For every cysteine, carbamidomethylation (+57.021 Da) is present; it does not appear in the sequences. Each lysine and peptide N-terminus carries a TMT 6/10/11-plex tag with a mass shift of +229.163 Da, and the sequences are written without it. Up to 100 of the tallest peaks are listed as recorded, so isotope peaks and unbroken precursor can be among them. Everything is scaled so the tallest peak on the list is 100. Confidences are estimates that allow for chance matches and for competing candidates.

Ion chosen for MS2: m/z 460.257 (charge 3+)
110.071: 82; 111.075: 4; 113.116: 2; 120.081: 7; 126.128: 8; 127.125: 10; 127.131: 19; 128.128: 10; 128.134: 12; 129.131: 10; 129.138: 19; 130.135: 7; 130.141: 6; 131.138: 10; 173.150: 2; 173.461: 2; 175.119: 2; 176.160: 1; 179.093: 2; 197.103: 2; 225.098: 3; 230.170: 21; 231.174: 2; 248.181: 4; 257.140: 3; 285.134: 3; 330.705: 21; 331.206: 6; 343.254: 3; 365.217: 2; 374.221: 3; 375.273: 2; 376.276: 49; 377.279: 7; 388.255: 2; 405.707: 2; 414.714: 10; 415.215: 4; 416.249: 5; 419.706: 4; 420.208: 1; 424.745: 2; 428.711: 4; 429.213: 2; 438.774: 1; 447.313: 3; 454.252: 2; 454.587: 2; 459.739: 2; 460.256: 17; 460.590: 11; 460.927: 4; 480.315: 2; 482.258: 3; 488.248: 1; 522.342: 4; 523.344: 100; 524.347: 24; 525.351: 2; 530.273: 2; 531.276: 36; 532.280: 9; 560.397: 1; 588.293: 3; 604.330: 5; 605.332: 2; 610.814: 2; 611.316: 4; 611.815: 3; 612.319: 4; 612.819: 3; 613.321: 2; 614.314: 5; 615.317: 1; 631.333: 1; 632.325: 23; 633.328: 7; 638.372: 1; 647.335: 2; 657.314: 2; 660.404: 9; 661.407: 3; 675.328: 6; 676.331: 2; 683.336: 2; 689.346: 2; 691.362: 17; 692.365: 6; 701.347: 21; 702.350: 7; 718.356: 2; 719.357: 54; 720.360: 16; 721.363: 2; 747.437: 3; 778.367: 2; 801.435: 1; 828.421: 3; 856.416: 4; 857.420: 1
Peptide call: WDTSHFK
Estimated confidence: 99%
Not ruled out: none
Calculated mass: 1377.7447 Da | Share of listed intensity explained: 89% | Cleavages seen: 6 of 6 | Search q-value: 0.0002 | Measured neutral mass: 1377.749 Da | Order taken from the database: none
Fragment ions: y1 (376.276) | y2 (523.344) | y3 (660.404) | y3++ (330.705) | y4 (747.437) | y4++ (374.221) | y5++ (424.745) | y6++ (482.258) | b1 (416.249) | b2 (531.276) | b3 (632.325) | b4 (719.357) | b5 (856.416) | b5++ (428.711) | y4-H2O++ (365.217) | b3-H2O (614.314) | b4-H2O (701.347) | b5-H2O++ (419.706) | a1 (388.255) | a3 (604.330) | a4 (691.362) | a5 (828.421) | prec-H2O+++ (454.252) | prec+++ (460.256) | int. SH-CO (197.103) | int. SH (225.098) | int. HF-CO (257.140) | int. HF (285.134) | immonium H (110.071) | immonium F (120.081) | cleaved tag (230.170) | reporter ion (126.128) | reporter ion (127.125) | reporter ion (127.131) | reporter ion (128.128) | reporter ion (128.134) | reporter ion (129.131) | reporter ion (129.138) | reporter ion (130.135) | reporter ion (130.141) | reporter ion (131.138) | immonium H isotope (111.075) | cleaved tag isotope (231.174) | y3++ isotope (331.206) | y1 isotope (377.279) | b5-H2O++ isotope (420.208) | b5++ isotope (429.213) | prec-H2O+++ isotope (454.587) | prec+++ isotope (460.590) | prec+++ 2nd isotope (460.927) | y2 isotope (524.347) | y2 2nd isotope (525.351) | b2 isotope (532.280) | a3 isotope (605.332) | b3-H2O isotope (615.317) | b3 isotope (633.328) | y3 isotope (661.407) | a4 isotope (692.365) | b4-H2O isotope (702.350) | b4 isotope (720.360) | b4 2nd isotope (721.363) | b5 isotope (857.420)

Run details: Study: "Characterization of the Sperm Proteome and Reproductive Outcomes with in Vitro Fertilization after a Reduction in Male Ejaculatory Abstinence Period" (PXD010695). Source organism: Homo sapiens. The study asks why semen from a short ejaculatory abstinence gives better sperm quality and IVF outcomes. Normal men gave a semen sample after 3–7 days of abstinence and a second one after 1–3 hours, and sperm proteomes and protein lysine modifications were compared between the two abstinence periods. Conditions of this sample: material: sperm from semen; clinical group: normal. Proteins were cut into peptides with trypsin. These are HCD spectra acquired on Orbitrap Fusion.